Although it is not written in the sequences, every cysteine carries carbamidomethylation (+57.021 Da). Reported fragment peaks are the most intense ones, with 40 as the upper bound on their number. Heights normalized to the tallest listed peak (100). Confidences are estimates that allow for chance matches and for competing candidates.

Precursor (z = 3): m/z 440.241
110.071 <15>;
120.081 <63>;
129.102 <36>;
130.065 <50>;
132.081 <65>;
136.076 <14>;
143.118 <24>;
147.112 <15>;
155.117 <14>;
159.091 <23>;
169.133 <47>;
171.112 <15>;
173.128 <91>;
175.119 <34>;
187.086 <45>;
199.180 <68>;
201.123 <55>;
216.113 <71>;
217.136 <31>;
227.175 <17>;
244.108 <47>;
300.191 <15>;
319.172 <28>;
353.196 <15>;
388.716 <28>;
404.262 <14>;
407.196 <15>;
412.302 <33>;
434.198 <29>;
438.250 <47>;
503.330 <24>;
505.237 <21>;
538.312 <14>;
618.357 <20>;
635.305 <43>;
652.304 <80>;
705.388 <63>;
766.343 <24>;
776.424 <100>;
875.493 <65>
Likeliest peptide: GWSIVASDVTKR - very strong, 99%
Formula: C58H95N17O18
Bond coverage: 8 of 11
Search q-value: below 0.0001
Measured neutral mass: 1317.701 Da
Annotated peaks:
| m/z | ion |
|---|---|
| 175.119 | y1+ |
| 404.262 | y3+ |
| 503.330 | y4+ |
| 618.357 | y5+ |
| 705.388 | y6+ |
| 353.196 | y6++ |
| 776.424 | y7+ |
| 388.716 | y7++ |
| 875.493 | y8+ |
| 438.250 | y8++ |
| 538.312 | y10++ |
| 244.108 | b2+ |
| 216.113 | a2+ |
| 300.191 | internal-SIV |
| 159.091 | immonium W |

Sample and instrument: Sample from Mus musculus. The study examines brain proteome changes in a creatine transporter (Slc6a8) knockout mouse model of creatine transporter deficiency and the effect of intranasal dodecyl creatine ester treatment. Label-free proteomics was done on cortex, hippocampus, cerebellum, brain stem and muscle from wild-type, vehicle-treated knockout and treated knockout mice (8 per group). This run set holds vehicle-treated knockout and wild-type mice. The digesting enzyme was trypsin. Instrument: Q Exactive HF (fragmentation by HCD).